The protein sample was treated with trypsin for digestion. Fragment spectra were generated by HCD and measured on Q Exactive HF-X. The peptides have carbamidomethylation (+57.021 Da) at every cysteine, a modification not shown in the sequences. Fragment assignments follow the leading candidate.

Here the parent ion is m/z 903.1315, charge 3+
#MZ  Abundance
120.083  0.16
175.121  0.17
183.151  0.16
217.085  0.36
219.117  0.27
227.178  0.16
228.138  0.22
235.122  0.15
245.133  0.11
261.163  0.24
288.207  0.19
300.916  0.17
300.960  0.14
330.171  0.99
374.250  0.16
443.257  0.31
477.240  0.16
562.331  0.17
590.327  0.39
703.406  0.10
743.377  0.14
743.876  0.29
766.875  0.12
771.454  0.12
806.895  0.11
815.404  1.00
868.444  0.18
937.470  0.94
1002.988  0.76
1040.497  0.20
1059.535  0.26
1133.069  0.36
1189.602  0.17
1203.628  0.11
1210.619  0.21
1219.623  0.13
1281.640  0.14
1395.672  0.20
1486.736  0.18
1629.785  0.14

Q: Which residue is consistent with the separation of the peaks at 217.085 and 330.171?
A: A gap of 113.086 fits leucine or isoleucine (L/I), residue mass 113.084.

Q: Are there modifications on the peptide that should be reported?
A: No, none to report.

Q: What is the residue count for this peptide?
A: Residues: 24.

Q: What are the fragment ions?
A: 815.40 [y15++], 330.17 [b3+], 937.47 [y17++], 1002.99 [y18++], 590.33 [b5+], 217.09 [b2+], 1133.07 [y20++], 443.26 [b4+], 1059.54 [y19++], 261.16 [internal LF], 228.14 [internal GLG], 1210.62 [y11+], 1395.67 [y13+], 1040.50 [y9+], 288.21 [y2+], 868.44 [y7+], 1189.60 [y21++], 562.33 [a5+], 175.12 [y1+], 227.18 [internal IL], 120.08 [F immonium], 374.25 [internal ILF], 235.12 [internal PH], 1629.79 [y15+], 1281.64 [y12+], 766.88 [y14++], 245.13 [internal IM], 806.90 [y15-NH3++], 703.41 [b6+]

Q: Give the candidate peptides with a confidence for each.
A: TDILFIMPFPHNAGLGDYTQGMLR
Conf.: 99%

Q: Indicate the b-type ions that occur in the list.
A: b2, b3, b4, b5 and b6.

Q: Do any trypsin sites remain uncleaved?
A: The peptide contains none.

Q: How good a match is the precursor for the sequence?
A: That is an error of +15.8 ppm, since the calculated m/z is 903.1172.

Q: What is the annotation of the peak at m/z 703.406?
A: m/z 703.406 represents b6+, namely the first 6 residues (TDILFI), charge 1+.